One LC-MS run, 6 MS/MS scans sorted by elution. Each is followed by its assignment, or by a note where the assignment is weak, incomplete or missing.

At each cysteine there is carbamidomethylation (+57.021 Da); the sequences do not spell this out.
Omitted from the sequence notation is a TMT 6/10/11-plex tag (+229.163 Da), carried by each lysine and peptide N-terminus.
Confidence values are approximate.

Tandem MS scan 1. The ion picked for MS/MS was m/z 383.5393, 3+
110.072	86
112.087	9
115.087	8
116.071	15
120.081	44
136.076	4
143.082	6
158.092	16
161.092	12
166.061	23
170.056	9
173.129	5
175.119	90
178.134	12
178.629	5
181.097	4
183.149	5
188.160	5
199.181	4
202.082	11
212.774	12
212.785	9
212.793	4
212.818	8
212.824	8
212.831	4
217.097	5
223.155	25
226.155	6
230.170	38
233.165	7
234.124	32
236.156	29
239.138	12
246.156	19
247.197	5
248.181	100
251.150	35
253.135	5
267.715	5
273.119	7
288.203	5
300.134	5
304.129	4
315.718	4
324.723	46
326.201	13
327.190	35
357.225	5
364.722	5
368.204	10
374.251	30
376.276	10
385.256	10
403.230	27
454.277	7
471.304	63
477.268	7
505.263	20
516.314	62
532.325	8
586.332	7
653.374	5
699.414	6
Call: no confident match
Observed mass: 1147.596 Da

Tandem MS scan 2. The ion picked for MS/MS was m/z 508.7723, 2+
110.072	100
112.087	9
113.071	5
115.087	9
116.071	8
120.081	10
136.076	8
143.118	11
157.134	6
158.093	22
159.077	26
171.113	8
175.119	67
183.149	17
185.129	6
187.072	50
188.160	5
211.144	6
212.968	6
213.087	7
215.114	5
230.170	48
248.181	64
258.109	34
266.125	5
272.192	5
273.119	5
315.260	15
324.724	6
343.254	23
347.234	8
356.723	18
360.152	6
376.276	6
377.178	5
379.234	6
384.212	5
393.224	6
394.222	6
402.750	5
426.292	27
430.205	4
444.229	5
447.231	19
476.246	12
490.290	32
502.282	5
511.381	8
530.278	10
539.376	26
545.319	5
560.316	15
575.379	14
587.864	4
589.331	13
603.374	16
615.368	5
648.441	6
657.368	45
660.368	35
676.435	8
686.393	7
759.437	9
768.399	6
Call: no confident match
Observed mass: 1015.530 Da

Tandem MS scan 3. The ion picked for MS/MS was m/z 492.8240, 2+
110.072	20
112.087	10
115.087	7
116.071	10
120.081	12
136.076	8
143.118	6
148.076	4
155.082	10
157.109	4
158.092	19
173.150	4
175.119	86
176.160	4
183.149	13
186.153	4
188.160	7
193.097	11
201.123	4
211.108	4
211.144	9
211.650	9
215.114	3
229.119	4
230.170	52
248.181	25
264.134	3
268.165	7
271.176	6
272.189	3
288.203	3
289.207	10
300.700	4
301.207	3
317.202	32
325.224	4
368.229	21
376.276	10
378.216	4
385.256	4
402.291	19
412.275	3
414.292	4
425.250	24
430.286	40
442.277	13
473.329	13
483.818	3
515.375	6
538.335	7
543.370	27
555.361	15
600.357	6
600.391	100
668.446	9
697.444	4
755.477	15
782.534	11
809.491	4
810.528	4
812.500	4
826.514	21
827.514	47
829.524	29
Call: unassigned
Observed mass: 983.633 Da

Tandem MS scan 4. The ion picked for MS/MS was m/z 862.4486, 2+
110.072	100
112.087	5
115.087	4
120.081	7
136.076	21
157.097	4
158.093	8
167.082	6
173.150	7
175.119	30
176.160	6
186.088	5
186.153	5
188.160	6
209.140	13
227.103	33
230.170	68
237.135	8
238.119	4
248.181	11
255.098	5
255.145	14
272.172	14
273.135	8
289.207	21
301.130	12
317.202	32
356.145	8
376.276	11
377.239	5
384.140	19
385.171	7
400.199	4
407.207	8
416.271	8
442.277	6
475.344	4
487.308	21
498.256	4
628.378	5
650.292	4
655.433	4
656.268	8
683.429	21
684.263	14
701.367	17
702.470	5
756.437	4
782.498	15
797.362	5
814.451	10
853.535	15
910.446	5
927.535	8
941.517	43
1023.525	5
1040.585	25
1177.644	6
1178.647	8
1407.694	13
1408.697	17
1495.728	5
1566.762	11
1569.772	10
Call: SPTGEIIFGGETMR [99%]
Elemental formula: C72[13C]4H123N18[15N]O24S | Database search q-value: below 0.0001 | Observed mass: 1722.883 Da
Peak identities: 112.087 is immonium R-NH3, 120.081 is immonium F, 158.093 is y1-NH3, 175.119 is y1, 230.170 is tag ion, 289.207 is a1, 317.202 is b1, 385.171 is PTGE internal, 407.207 is y3, 487.308 is a3, 498.256 is PTGEI internal, 650.292 is y6, 701.367 is b5, 797.362 is y7, 814.451 is b6, 910.446 is y8, 927.535 is b7, 1023.525 is y9, 1407.694 is y13, 1408.697 is y13 13C

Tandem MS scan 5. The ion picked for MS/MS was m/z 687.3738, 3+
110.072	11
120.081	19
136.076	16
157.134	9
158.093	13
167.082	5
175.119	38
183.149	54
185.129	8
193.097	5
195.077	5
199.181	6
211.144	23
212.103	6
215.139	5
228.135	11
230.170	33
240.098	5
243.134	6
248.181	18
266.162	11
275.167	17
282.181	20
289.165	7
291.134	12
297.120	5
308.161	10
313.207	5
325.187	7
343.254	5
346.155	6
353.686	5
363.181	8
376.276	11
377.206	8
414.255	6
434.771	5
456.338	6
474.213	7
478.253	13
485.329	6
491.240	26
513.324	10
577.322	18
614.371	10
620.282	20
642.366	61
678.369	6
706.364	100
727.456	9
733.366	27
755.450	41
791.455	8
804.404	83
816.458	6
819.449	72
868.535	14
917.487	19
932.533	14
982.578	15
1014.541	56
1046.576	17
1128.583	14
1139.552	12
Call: M[+15.9949]TVELINPIAIEQGMR [99%]
Elemental formula: C86[13C]4H155N22[15N]O27S2 | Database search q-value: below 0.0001 | Observed mass: 2059.100 Da
Peak identities: 157.134 is IA-CO internal, 158.093 is y1-NH3, 175.119 is y1, 183.149 is PI-CO internal, 185.129 is IA internal, 211.144 is PI internal, 212.103 is NP internal, 215.139 is EL-CO internal, 228.135 is IN internal, 230.170 is tag ion, 243.134 is EL internal, 282.181 is PIA internal, 325.187 is INP internal, 346.155 is y3-NH3, 363.181 is y3, 377.206 is b1, 414.255 is b2-CH4SO, 474.213 is y4-NH3, 478.253 is b2, 491.240 is y4, 513.324 is b3-CH4SO, 577.322 is b3, 620.282 is y5, 642.366 is b4-CH4SO, 678.369 is a4, 706.364 is b4, 733.366 is y6, 755.450 is b5-CH4SO, 791.455 is a5, 804.404 is y7, 819.449 is b5, 868.535 is b6-CH4SO, 917.487 is y8, 932.533 is b6, 982.578 is b7-CH4SO, 1014.541 is y9, 1046.576 is b7, 1128.583 is y10

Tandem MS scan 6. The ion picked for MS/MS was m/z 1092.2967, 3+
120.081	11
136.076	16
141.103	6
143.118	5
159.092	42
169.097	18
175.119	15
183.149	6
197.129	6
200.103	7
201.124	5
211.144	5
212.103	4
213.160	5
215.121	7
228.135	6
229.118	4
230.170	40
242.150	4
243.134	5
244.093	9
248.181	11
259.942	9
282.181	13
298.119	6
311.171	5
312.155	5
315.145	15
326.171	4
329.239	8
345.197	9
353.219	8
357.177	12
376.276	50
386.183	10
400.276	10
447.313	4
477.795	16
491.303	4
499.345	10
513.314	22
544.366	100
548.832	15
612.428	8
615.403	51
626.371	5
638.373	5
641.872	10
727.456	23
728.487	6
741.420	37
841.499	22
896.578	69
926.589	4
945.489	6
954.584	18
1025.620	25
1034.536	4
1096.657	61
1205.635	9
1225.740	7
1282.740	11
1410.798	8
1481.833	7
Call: VAVLDGGLAAWQAIGGELVTDIPAIAPAK [99%]
Elemental formula: C145[13C]8H250N34[15N]2O42 | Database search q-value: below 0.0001 | Observed mass: 3273.868 Da
Peak identities: 141.103 is PA-CO internal, 159.092 is immonium W, 169.097 is PA internal, 183.149 is IP-CO internal, 200.103 is QA internal, 201.124 is VT internal, 211.144 is IP internal, 213.160 is VL internal, 228.135 is GGL internal, 229.118 is LD internal, 230.170 is tag ion, 242.150 is GLA internal, 243.134 is EL internal, 244.093 is GGE internal, 282.181 is IPA internal, 315.145 is WQ internal, 326.171 is DIP internal, 329.239 is b1, 353.219 is PAIA internal, 357.177 is IGGE internal, 376.276 is y1, 386.183 is AWQ internal, 400.276 is b2, 447.313 is y2, 499.345 is b3, 544.366 is y3, 612.428 is b4, 615.403 is y4, 727.456 is b5, 728.487 is y5, 841.499 is b7, 896.578 is y7, 926.589 is a8, 954.584 is b8, 1025.620 is b9, 1096.657 is b10, 1225.740 is y10, 1282.740 is b11, 1410.798 is b12, 1481.833 is b13

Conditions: This sample is of Synechococcus elongatus PCC 7942 = FACHB-805 origin. The digest was prepared with trypsin. Run on Q Exactive HF.